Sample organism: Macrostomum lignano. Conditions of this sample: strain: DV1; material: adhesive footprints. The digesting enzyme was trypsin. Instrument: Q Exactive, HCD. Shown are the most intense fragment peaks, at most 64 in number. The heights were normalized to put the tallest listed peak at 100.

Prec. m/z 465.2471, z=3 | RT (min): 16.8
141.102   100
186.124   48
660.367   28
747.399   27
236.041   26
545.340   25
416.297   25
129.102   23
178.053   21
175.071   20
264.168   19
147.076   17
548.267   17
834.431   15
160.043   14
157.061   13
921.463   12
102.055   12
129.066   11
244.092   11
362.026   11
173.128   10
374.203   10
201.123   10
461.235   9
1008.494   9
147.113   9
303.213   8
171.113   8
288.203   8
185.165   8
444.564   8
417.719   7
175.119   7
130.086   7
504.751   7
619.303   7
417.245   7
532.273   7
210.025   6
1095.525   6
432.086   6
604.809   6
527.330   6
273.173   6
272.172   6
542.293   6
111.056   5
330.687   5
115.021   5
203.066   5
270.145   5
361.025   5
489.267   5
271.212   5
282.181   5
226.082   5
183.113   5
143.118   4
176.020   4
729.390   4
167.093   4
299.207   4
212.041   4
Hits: {"(cam)-KLSSSSSDELRK": "strong"}
Modifications: carbamidomethylation on the N-terminus | Precursor mass error: -1.0 ppm | Neutral mass: 1392.719 Da
Fragment assignments:
141.102   100 "b2-H2O(2+)"
186.124   48 "b1"
660.367   28 "y5"
747.399   27 "y6"
236.041   26 "n/a"
545.340   25 "y4"
416.297   25 "y3"
129.102   23 "y1-H2O"
178.053   21 "n/a"
175.071   20 "internal SS"
264.168   19 "y4-H2O(2+)"
147.076   17 "internal SS-CO"
548.267   17 "y10(2+)"
834.431   15 "y7"
160.043   14 "n/a"
157.061   13 "internal SS-H2O"
921.463   12 "y8"
102.055   12 "immonium E"
129.066   11 "n/a"
244.092   11 "n/a"
362.026   11 "n/a"
173.128   10 "internal LS-CO"
374.203   10 "y6(2+)"
201.123   10 "internal LS"
461.235   9 "y8(2+)"
1008.494   9 "y9"
147.113   9 "y1"
303.213   8 "y2"
171.113   8 "n/a"
288.203   8 "n/a"
185.165   8 "n/a"
444.564   8 "n/a"
417.719   7 "y7(2+)"
175.119   7 "n/a"
130.086   7 "y1-NH3"
504.751   7 "y9(2+)"
619.303   7 "n/a"
417.245   7 "n/a"
532.273   7 "n/a"
210.025   6 "n/a"
1095.525   6 "y10"
432.086   6 "n/a"
604.809   6 "y11(2+)"
527.330   6 "y4-H2O"
273.173   6 "y4(2+)"
272.172   6 "n/a"
542.293   6 "b5-H2O"
111.056   5 "n/a"
330.687   5 "y5(2+)"
115.021   5 "n/a"
203.066   5 "internal SD"
270.145   5 "n/a"
361.025   5 "n/a"
489.267   5 "n/a"
271.212   5 "a2"
282.181   5 "b2-NH3"
226.082   5 "n/a"
183.113   5 "internal LS-H2O"
143.118   4 "n/a"
176.020   4 "n/a"
729.390   4 "y6-H2O"
167.093   4 "n/a"
299.207   4 "b2"
212.041   4 "n/a"